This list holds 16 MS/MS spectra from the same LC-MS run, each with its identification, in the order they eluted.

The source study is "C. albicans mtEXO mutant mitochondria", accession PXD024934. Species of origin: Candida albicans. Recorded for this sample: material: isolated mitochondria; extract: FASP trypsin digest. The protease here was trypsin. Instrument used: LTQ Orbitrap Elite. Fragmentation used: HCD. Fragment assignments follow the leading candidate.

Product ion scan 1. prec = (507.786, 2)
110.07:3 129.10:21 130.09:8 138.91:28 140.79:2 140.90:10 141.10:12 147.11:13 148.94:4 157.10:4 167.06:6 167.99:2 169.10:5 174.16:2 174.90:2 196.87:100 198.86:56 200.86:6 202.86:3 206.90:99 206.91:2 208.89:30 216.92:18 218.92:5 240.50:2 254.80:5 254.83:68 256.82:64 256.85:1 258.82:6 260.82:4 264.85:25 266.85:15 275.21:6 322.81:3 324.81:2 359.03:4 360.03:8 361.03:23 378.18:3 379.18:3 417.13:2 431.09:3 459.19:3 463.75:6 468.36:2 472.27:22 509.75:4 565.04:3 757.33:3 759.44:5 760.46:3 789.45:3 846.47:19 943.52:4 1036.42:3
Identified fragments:
y8++ 472.27
y1-H2O 129.10
y7 846.47
y1 147.11
a2 141.10
y1-NH3 130.09
y2 275.21
y8-NH3++ 463.75
b2 169.10
y6 759.44
y8 943.52
Leading candidate: APSNEQIKK (good)
Modified residues: none
Chemical formula: C43H75N13O15
Calculated monoisotopic mass: 1013.5506 Da
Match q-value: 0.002

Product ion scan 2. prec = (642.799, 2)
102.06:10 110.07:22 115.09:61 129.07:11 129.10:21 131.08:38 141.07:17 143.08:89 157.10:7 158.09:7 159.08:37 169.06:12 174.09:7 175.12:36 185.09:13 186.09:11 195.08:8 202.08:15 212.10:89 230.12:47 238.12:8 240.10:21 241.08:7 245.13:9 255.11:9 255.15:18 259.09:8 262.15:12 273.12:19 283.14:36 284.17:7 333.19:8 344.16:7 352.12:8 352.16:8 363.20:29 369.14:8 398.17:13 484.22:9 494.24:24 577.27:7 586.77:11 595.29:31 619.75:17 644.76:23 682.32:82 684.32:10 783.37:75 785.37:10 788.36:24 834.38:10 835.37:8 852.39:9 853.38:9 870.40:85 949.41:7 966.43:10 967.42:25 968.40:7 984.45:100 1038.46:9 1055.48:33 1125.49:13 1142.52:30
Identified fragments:
y9 984.45
b2 143.08
b3-H2O 212.10
y8 870.40
y6 682.32
y7 783.37
a2 115.09
b3 230.12
int. AS-CO 131.08
int. AS 159.08
y1 175.12
b4-H2O 283.14
y10 1055.48
y5 595.29
y11 1142.52
y3 363.20
y9-NH3 967.42
y4 494.24
int. SAN 273.12
int. AS-H2O 141.07
int. NS 202.08
y11-NH3 1125.49
b5-NH3 398.17
y2 262.15
int. AN 186.09
y9-H2O 966.43
int. SAN-H2O 255.11
y8-NH3 853.38
y8-H2O 852.39
b6-H2O 484.22
y2-NH3 245.13
y10-NH3 1038.46
y1-NH3 158.09
int. ASAN 344.16
int. NS-CO 174.09
Leading candidate: AASANSTSTMTSR (firm)
Modified residues: none
Chemical formula: C48H85N17O22S
Calculated monoisotopic mass: 1283.5776 Da
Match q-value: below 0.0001

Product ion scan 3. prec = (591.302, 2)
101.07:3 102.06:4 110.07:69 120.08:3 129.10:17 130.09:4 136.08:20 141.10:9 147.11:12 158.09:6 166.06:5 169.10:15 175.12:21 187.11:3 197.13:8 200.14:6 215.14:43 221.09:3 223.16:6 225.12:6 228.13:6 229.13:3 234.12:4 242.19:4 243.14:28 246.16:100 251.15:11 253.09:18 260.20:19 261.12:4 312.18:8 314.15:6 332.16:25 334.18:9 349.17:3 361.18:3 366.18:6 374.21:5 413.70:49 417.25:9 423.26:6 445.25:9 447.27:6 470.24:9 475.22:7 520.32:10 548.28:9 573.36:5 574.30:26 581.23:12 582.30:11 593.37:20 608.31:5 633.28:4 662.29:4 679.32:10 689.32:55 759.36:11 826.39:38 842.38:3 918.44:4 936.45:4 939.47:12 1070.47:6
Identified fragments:
y2 246.16
immonium H 110.07
y6 689.32
y7++ 413.70
a2 215.14
y7 826.39
b2 243.14
y5 574.30
y1 175.12
int. HD 253.09
y8 939.47
int. LH 251.15
y8++ 470.24
int. LH-CO 223.16
y1-NH3 158.09
b2-H2O 225.12
int. LHD 366.18
b5 608.31
b8 936.45
a1 102.06
b8-H2O 918.44
y2-NH3 229.13
y3 361.18
Leading candidate: ELLHDVNDAR (firm)
Modified residues: none
Chemical formula: C49H80N16O18
Calculated monoisotopic mass: 1180.5836 Da
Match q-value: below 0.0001

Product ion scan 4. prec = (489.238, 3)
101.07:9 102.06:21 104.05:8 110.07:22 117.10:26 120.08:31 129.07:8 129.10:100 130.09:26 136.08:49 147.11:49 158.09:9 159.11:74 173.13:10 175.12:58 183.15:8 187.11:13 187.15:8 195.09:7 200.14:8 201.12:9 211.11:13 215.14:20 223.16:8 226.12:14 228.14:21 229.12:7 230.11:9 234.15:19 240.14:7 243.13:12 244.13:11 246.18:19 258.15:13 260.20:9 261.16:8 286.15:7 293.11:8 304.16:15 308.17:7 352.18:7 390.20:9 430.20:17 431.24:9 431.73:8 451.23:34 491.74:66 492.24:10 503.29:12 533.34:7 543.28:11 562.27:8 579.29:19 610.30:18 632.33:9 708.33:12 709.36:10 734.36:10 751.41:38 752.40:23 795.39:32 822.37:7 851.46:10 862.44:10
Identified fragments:
y1 175.12
y3 451.23
immonium F 120.08
immonium E 102.06
y4 579.29
b4 430.20
y2 304.16
y3++ 226.12
y5 708.33
b2 244.13
b5 543.28
immonium Q 101.07
y1-NH3 158.09
y4-NH3 562.27
y2-H2O 286.15
y6 822.37
Leading candidate: DKGEITNEQFER (firm)
Modified residues: none
Chemical formula: C61H96N18O24
Calculated monoisotopic mass: 1464.6845 Da
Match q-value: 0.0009

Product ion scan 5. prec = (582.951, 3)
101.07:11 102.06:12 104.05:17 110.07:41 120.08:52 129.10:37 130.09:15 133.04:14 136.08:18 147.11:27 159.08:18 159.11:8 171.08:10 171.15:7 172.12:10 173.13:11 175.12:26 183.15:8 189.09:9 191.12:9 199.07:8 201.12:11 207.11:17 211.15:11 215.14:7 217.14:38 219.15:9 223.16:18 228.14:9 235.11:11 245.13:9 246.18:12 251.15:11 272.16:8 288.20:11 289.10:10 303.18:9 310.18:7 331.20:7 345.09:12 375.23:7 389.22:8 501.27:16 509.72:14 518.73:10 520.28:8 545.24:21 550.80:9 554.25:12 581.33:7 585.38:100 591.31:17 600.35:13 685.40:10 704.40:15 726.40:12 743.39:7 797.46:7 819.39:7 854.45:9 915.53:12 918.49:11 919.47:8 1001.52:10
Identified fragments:
immonium F 120.08
immonium H 110.07
y1 175.12
y8++ 501.27
y6 726.40
a1 102.06
immonium Q 101.07
y8 1001.52
a2 189.09
y9++ 550.80
y7 854.45
b2-H2O 199.07
y3 389.22
Leading candidate: ESDDTVVFQTHVVDR (good)
Modified residues: none
Chemical formula: C74H115N21O28
Calculated monoisotopic mass: 1745.8220 Da
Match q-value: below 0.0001

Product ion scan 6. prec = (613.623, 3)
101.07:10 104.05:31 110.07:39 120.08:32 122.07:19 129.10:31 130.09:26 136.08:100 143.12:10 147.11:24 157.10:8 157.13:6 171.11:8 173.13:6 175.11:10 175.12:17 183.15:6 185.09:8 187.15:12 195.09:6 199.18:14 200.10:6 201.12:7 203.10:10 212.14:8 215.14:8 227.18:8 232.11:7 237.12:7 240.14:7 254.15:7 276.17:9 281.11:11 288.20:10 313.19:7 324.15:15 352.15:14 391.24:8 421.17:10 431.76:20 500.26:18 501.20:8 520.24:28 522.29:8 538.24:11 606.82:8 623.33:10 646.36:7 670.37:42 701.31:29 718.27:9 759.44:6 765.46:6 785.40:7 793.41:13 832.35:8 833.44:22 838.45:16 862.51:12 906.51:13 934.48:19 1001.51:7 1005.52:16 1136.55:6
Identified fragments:
immonium Y 136.08
immonium H 110.07
immonium F 120.08
y1-H2O 129.10
y1-NH3 130.09
y1 147.11
y7 793.41
b6 718.27
b2 195.09
Leading candidate: GHTDC(+57.02)FIGSAPLSEGYK (good)
Modified residues: carbamidomethylation on C5
Chemical formula: C80H119N21O27S
Calculated monoisotopic mass: 1837.8305 Da
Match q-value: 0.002

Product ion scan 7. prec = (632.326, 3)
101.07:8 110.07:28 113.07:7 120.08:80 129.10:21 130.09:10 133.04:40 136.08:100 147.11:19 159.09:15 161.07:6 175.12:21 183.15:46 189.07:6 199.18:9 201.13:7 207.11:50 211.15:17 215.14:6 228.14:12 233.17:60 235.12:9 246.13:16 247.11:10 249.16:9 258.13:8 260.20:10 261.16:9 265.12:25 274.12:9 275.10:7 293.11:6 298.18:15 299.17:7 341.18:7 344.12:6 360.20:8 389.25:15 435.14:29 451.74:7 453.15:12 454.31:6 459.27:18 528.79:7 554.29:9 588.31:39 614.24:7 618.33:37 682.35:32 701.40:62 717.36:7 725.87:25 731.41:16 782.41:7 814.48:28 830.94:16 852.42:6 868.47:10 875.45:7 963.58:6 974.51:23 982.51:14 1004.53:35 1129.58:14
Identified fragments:
immonium Y 136.08
immonium F 120.08
a2 207.11
y6 618.33
y12++ 682.35
immonium H 110.07
y13++ 725.87
y1 175.12
y7 731.41
y15++ 830.94
int. PIS 298.18
y3 389.25
y10 1129.58
y9 982.51
int. LGG 228.14
y8 868.47
y15+++ 554.29
y13-NH3++ 717.36
y14++ 782.41
b16-NH3++ 852.42
Leading candidate: AYPISPHFNHLGGDLTR (firm)
Modified residues: none
Chemical formula: C86H127N25O24
Calculated monoisotopic mass: 1893.9486 Da
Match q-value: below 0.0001

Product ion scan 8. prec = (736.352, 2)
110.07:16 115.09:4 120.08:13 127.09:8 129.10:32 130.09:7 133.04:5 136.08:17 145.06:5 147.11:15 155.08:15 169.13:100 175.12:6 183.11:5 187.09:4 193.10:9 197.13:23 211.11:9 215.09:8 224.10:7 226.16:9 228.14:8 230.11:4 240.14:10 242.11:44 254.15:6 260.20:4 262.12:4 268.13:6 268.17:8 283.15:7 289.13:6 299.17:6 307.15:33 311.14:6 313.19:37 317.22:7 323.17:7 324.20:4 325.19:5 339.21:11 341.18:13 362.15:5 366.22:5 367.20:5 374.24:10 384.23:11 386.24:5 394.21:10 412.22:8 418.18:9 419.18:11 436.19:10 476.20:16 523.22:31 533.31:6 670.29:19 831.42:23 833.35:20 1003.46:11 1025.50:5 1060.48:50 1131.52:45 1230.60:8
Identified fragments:
int. PV-CO 169.13
y9 1060.48
y10 1131.52
b3 242.11
a4 313.19
y2 307.15
y1-H2O 129.10
y4 523.22
int. PV 197.13
y6 833.35
y5 670.29
immonium Y 136.08
int. GP 155.08
y1 147.11
immonium F 120.08
b4 341.18
y8 1003.46
a5 384.23
b5-H2O 394.21
y3 436.19
y3-H2O 418.18
int. GP-CO 127.09
y11 1230.60
b5 412.22
int. VAG 228.14
int. PVA 268.17
b3-H2O 224.10
b4-H2O 323.17
y1-NH3 130.09
int. YF-CO 283.15
int. GPV 254.15
int. YF 311.14
int. AGGI 299.17
y2-H2O 289.13
immonium C(cam) 133.04
b2 145.06
int. GPVA 325.19
Leading candidate: SGPVAGGIYFSEC(+57.02)K (firm)
Modified residues: carbamidomethylation on C13
Chemical formula: C65H98N16O21S
Calculated monoisotopic mass: 1470.6813 Da
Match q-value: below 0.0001

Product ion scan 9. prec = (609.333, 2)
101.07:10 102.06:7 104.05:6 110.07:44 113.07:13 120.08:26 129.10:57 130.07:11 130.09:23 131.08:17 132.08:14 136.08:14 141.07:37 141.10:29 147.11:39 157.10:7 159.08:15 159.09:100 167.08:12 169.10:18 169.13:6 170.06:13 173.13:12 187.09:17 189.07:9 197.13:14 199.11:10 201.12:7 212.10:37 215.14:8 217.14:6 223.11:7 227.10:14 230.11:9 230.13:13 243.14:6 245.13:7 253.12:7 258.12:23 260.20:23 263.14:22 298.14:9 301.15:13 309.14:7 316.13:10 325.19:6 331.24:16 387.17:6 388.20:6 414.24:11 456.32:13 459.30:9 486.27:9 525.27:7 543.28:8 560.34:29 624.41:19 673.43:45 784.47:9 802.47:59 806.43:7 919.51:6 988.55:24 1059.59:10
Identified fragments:
immonium W 159.09
y7 802.47
y1-H2O 129.10
y6 673.43
y1 147.11
b2-H2O 141.07
b3-H2O 212.10
y5 560.34
y8 988.55
y1-NH3 130.09
int. AW 258.12
y2 260.20
a2 131.08
y3 331.24
b2 159.08
int. LT-H2O 197.13
int. TQA 301.15
int. LTQA 414.24
int. WE 316.13
y9 1059.59
immonium Q 101.07
y7-H2O 784.47
y4 459.30
b3 230.11
y8-NH3++ 486.27
int. LT 215.14
immonium E 102.06
int. AWE 387.17
int. EL 243.14
Leading candidate: GTAWELTQALK (firm)
Modified residues: none
Chemical formula: C55H88N14O17
Calculated monoisotopic mass: 1216.6452 Da
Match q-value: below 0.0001

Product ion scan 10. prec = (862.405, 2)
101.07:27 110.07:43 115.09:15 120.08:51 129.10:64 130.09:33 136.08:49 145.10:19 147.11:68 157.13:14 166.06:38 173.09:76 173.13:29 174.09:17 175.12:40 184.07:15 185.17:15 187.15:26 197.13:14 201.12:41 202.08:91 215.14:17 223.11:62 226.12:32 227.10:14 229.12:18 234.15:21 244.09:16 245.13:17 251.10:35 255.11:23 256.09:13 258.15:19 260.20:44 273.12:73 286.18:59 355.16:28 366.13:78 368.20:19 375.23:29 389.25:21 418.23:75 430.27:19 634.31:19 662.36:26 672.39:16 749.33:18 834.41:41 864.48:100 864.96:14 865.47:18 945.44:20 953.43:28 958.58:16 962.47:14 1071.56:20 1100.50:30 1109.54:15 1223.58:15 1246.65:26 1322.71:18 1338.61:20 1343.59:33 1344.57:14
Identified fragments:
b2 202.08
b3 273.12
y1 147.11
y1-H2O 129.10
immonium F 120.08
y2 260.20
y8 834.41
y1-NH3 130.09
y3 375.23
immonium Q 101.07
y6 662.36
b3-H2O 255.11
y9-NH3 945.44
y12 1338.61
b4-H2O 368.20
a2 174.09
a3 245.13
y10 1109.54
b2-H2O 184.07
y11 1223.58
y9 962.47
b3-NH3 256.09
Leading candidate: NSALDNFQGDGMVDLK (firm)
Modified residues: none
Chemical formula: C72H114N20O27S
Calculated monoisotopic mass: 1722.7883 Da
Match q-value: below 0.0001

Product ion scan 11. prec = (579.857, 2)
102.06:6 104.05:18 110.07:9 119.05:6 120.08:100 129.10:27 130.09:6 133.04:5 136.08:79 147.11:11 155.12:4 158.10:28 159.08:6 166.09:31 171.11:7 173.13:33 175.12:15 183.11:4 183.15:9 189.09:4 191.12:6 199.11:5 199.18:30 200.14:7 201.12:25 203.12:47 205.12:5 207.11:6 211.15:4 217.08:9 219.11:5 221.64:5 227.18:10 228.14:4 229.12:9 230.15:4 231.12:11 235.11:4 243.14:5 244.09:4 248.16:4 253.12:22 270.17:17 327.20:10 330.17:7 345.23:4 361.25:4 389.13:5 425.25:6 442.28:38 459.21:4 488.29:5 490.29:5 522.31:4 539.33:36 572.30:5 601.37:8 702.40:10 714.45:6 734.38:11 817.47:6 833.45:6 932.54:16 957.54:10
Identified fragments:
a2 199.18
y1-H2O 129.10
y8 932.54
y1 147.11
b2 227.18
immonium E 102.06
y1-NH3 130.09
y4 490.29
y2-H2O 230.15
y3 361.25
y2 248.16
Leading candidate: ILSELIEITK (good)
Modified residues: none
Chemical formula: C53H95N11O17
Calculated monoisotopic mass: 1157.6907 Da
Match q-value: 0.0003

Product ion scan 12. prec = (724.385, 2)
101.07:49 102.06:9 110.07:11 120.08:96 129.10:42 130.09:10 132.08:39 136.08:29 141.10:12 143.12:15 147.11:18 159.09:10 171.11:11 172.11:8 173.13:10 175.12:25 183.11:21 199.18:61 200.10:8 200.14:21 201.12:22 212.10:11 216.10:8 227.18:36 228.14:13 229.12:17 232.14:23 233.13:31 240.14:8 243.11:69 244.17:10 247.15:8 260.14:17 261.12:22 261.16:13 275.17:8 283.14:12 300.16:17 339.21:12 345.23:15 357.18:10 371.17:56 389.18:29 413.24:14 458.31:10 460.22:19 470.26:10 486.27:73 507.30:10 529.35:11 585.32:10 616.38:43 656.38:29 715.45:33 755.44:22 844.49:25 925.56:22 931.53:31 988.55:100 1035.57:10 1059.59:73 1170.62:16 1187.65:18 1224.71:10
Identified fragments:
immonium Q 101.07
y1-H2O 129.10
a2 201.12
y2-NH3 261.12
y1 147.11
b3 300.16
b2 229.12
b4 357.18
b5 470.26
y1-NH3 130.09
immonium E 102.06
Leading candidate: VEAGLETQVAATMK (good)
Modified residues: none
Chemical formula: C61H106N16O22S
Calculated monoisotopic mass: 1446.7388 Da
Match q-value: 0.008

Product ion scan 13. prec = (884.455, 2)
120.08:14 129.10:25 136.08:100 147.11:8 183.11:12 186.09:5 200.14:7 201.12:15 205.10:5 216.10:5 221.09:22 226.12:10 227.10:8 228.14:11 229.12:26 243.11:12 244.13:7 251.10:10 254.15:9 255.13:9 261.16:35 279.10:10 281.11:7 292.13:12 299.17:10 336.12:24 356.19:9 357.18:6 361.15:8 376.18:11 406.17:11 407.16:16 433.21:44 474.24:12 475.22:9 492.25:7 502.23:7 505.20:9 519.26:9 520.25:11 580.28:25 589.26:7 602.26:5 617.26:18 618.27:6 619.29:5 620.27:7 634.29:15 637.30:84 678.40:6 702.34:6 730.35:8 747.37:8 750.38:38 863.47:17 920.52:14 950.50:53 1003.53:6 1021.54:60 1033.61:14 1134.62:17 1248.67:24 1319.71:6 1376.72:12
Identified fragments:
immonium Y 136.08
y6 637.30
y10 1021.54
y9 950.50
y4 433.21
y7 750.38
y2 261.16
b2 229.12
y1-H2O 129.10
y5 580.28
y12 1248.67
int. DYG 336.12
int. YG 221.09
b6-NH3 617.26
y11 1134.62
y8 863.47
int. DYGA 407.16
a2 201.12
b6 634.29
immonium F 120.08
int. YGA 292.13
y14 1376.72
int. GAN 243.11
int. YGAN 406.17
int. NL 228.14
y3 376.18
b5 520.25
int. DY 279.10
int. DY-CO 251.10
int. ANL 299.17
int. GANL 356.19
b7-NH3 730.35
y1 147.11
b7 747.37
b5-H2O 502.23
a5 492.25
y2-NH3 244.13
int. NL-CO 200.14
y6-NH3 620.27
y13 1319.71
y10-H2O 1003.53
int. GF 205.10
int. AN 186.09
y6-H2O 619.29
Leading candidate: LDYGANLASLLGFGDNK (firm)
Modified residues: none
Chemical formula: C79H122N20O26
Calculated monoisotopic mass: 1766.8839 Da
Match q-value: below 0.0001

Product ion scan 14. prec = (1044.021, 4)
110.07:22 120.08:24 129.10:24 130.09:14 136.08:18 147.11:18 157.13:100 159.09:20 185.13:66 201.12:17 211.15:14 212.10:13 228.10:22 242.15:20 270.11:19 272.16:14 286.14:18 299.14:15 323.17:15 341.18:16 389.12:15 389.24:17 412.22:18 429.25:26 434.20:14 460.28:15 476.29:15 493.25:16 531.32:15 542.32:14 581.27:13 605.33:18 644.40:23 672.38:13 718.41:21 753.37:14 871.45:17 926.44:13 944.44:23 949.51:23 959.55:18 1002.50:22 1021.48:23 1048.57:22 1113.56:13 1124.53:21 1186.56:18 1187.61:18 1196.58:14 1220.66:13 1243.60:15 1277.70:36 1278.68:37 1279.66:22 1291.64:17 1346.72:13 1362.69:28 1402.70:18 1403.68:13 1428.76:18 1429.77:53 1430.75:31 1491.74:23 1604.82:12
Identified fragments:
a2 157.13
b2 185.13
immonium F 120.08
y1-H2O 129.10
y6 644.40
immonium H 110.07
immonium W 159.09
int. PDG 270.11
int. GLD 286.14
y1 147.11
b5-H2O 412.22
y3 389.24
y15++ 871.45
b4-H2O 341.18
y5 531.32
y4 460.28
b3 272.16
y1-NH3 130.09
Leading candidate: AISSAPDGSVFLLHAC(+57.02)AHNPTGLDPNQSQWDEILAALEK (good)
Modified residues: carbamidomethylation on C16
Chemical formula: C183H282N50O60S
Calculated monoisotopic mass: 4172.0273 Da
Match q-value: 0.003

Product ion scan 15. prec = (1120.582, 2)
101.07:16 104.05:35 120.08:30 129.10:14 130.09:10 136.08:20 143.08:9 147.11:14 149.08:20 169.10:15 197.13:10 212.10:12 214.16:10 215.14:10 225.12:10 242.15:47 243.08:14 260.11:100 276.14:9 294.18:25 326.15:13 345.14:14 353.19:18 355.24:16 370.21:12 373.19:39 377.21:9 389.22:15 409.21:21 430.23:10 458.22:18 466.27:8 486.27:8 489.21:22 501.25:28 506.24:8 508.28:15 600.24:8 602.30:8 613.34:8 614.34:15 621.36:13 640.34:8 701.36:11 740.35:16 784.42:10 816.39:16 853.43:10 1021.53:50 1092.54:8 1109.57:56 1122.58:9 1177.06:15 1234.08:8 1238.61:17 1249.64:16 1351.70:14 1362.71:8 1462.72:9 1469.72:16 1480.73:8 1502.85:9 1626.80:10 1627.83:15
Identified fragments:
b2 260.11
y9 1109.57
int. QI 242.15
b3 373.19
immonium M 104.05
immonium F 120.08
b4 501.25
y2 294.18
int. PNNY 489.21
y3 409.21
immonium Y 136.08
y10 1238.61
int. IQL 355.24
immonium Q 101.07
int. QLF 389.22
y4 508.28
b5 614.34
y1 147.11
b2-NH3 243.08
y1-H2O 129.10
y11 1351.70
y5 621.36
int. PNN 326.15
int. QIQ 370.21
int. PN 212.10
int. PNNYLV 701.36
y6 784.42
y1-NH3 130.09
int. QI-CO 214.16
y12-NH3 1462.72
int. FQ 276.14
int. PNNYL 602.30
y9-NH3 1092.54
Leading candidate: MQIQLFQLEPNNYLVDFK (firm)
Modified residues: none
Chemical formula: C104H158N24O29S
Calculated monoisotopic mass: 2239.1347 Da
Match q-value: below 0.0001

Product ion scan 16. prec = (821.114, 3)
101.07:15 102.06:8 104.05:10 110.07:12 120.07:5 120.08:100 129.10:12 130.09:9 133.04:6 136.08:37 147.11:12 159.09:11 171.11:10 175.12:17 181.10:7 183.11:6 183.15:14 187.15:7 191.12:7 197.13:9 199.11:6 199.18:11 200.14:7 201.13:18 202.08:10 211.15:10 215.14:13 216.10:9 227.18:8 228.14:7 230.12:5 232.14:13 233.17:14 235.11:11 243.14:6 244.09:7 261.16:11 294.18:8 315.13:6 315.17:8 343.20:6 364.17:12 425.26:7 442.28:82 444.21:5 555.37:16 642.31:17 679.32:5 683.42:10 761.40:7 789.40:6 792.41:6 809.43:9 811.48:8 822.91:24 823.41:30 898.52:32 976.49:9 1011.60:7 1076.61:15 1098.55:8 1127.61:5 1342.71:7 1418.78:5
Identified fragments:
immonium F 120.08
y4 442.28
y8 898.52
y1 175.12
int. PTLSQD 642.31
y5 555.37
immonium Q 101.07
y2 232.14
b3-H2O 364.17
b2 235.11
y6 683.42
b7 809.43
int. LSN 315.17
y7 811.48
y9 1011.60
y4-NH3 425.26
b7-NH3 792.41
int. LSQD 444.21
b6-NH3 679.32
Leading candidate: FSFLSNIPTLSQDISQQIPIGR (good)
Modified residues: none
Chemical formula: C111H177N29O34
Calculated monoisotopic mass: 2460.3013 Da
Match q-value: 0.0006